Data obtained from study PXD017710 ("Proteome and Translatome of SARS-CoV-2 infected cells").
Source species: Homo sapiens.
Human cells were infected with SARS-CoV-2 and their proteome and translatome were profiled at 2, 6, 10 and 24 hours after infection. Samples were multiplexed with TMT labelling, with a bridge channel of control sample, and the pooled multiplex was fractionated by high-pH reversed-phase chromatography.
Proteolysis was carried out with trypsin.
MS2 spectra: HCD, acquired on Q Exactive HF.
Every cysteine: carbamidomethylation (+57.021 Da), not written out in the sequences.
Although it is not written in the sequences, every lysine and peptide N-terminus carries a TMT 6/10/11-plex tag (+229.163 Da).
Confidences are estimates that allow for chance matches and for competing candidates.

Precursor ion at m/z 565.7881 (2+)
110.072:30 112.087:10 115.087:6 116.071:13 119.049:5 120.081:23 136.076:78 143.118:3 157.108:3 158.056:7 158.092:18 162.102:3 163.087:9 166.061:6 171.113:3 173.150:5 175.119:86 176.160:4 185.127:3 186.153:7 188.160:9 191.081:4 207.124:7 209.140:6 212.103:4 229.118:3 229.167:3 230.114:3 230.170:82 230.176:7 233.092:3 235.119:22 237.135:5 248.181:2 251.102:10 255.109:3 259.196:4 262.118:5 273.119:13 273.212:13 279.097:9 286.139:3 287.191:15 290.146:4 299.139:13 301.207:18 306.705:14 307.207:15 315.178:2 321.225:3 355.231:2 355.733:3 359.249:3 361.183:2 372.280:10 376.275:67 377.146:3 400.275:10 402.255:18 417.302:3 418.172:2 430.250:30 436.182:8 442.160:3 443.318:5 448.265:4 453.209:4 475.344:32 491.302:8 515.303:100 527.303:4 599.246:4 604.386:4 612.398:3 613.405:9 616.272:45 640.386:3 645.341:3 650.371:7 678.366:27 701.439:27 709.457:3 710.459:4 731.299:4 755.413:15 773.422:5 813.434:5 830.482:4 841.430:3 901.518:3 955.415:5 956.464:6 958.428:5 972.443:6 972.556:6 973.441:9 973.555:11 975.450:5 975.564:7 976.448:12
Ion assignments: {"515.303": "b3+", "175.119": "y1+", "230.170": "whole tag", "136.076": "immonium Y", "616.272": "y4+", "678.366": "b4+", "158.092": "y1-NH3+", "287.191": "b1+", "273.119": "y2-NH3+", "112.087": "immonium R-NH3", "400.275": "b2+", "372.280": "a2+", "436.182": "y3-NH3+", "650.371": "a4+", "956.464": "b6+", "813.434": "a5+", "259.196": "a1+", "290.146": "y2+", "731.299": "y5+", "453.209": "y3+", "599.246": "y4-NH3+", "157.108": "y1-H2O+", "442.160": "int. DYY", "841.430": "b5+"}
Matches: {"GIDYYDR": "very strong"}
Chemical formula: C48[13C]4H76N11[15N]O16 | Theoretical neutral mass: 1129.5607 Da | Mass error: +0.9 ppm | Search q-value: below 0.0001 | Protein match: Solute carrier family 12 member 4 (SLC12A4, Q9UP95) | Position in protein: 58-64